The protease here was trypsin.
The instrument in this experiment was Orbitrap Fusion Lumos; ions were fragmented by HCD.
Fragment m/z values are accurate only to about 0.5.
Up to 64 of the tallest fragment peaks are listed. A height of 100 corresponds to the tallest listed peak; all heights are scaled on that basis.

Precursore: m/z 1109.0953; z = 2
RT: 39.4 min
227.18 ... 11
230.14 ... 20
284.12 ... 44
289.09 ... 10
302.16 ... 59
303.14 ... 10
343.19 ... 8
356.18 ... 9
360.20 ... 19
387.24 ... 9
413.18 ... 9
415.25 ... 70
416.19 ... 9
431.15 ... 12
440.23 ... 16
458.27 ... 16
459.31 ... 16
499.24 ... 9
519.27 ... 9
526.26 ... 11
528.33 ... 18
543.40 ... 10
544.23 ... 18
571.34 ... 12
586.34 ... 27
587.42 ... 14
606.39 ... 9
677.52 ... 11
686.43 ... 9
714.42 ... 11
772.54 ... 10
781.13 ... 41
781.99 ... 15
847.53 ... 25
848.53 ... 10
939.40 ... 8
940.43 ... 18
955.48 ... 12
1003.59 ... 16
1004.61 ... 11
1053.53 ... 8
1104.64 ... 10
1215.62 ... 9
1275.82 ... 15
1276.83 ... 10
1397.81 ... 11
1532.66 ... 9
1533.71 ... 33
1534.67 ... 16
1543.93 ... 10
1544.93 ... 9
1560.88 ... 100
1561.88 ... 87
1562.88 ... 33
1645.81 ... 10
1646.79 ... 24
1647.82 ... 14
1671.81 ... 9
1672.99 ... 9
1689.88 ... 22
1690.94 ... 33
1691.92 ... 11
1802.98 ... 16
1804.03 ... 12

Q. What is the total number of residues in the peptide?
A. 23 amino acid residues.

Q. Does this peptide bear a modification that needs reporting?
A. No, none.

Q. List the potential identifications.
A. DSVIIEPTSGNTGVGLAFVAAAK
Estimated confidence: 0.99

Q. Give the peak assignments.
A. 284.12 [b3-H2O], 289.09 [y3], 302.16 [b3], 343.19 [y4-NH3], 360.20 [y4], 387.24 [a4], 415.25 [b4], 416.19 [b4 13C], 459.31 [y5], 528.33 [b5], 606.39 [y6], 677.52 [y7], 781.13 [y17++], 847.53 [y9], 848.53 [y9 13C], 1003.59 [y11], 1004.61 [y11 13C], 1104.64 [y12], 1275.82 [y14], 1276.83 [y14 13C], 1543.93 [y17-NH3], 1544.93 [y17-NH3 13C], 1560.88 [y17], 1561.88 [y17 13C], 1689.88 [y18], 1802.98 [y19], 1804.03 [y19 13C]

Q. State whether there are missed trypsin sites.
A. No site was missed.

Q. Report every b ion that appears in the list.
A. b3, b4 and b5.